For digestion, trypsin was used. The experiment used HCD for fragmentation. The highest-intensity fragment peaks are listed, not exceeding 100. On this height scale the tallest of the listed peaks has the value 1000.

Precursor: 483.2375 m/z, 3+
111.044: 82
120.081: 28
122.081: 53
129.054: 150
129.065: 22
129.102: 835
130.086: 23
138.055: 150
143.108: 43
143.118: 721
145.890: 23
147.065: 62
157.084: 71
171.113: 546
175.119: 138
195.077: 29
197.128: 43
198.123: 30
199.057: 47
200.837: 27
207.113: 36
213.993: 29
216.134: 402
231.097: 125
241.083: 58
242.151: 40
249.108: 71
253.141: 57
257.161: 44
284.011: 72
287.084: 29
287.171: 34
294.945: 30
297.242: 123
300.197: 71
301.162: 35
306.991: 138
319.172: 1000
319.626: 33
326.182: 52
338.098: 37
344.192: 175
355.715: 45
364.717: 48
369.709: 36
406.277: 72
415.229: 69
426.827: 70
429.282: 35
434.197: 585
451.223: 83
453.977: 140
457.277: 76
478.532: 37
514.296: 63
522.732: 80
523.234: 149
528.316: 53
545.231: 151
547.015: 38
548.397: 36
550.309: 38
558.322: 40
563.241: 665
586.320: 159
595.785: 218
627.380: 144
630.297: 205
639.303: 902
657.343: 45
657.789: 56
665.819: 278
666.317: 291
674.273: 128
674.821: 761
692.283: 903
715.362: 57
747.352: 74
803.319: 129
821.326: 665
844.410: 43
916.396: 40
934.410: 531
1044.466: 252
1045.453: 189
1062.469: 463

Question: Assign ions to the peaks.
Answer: 175.12 [y1], 319.17 [y3], 434.20 [y4], 563.24 [y5], 692.28 [y6], 821.33 [y7], 934.41 [y8], 1062.47 [y9], 595.79 [y10^2], 639.30 [y11^2], 674.82 [y12^2], 171.11 [b2], 514.30 [b5], 627.38 [b6], 301.16 [y3-18], 545.23 [y5-18], 674.27 [y6-18], 803.32 [y7-18], 916.40 [y8-18], 1044.47 [y9-18], 522.73 [y9-18^2], 630.30 [y11-18^2], 665.82 [y12-18^2], 369.71 [b7-18^2], 143.12 [a2], 198.12 [int(SK-18)], 216.13 [int(SK)], 242.15 [int(QL)], 257.16 [int(KQ)], 287.17 [int(ASK)], 326.18 [int(SKQ-18)], 344.19 [int(SKQ)], 415.23 [int(ASKQ)], 457.28 [int(SKQL)], 666.32 [y12-18^2 13C]

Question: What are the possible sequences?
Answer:
1) VASKQLEEEDGSR (99%)

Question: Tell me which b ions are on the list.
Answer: b2, b5 and b6.